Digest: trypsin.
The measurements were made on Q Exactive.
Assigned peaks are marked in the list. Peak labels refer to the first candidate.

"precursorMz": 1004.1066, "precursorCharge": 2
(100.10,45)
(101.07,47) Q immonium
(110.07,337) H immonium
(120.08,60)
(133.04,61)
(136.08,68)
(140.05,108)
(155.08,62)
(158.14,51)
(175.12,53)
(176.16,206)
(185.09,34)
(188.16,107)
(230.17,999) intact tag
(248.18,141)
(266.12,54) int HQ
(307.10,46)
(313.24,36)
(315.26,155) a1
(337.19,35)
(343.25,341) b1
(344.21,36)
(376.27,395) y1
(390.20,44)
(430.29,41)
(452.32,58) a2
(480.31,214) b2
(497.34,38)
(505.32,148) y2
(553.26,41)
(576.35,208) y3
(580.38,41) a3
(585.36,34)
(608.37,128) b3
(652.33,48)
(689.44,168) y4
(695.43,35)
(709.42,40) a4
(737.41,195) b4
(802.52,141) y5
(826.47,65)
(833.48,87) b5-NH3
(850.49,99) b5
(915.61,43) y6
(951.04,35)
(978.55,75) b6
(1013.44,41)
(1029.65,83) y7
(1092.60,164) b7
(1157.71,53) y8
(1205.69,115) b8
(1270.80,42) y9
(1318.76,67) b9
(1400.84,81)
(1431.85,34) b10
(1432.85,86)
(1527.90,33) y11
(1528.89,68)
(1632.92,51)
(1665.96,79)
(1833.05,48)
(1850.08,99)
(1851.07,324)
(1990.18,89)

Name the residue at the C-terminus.
It is lysine (K).

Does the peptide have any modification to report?
Yes. What should be reported: a TMT 6/10/11-plex tag on the N-terminus and a TMT 6/10/11-plex tag on K13.

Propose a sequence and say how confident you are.
- [TMT6plex]-LHQELQNILLAEK[TMT6plex] (99%)

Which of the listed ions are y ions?
y1, y2, y3, y4, y5, y6, y7, y8, y9 and y11.

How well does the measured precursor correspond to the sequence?
Compared with the calculated m/z (1004.1038), the error amounts to +2.8 ppm.

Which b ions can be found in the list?
b1, b2, b3, b4, b5, b6, b7, b8, b9 and b10.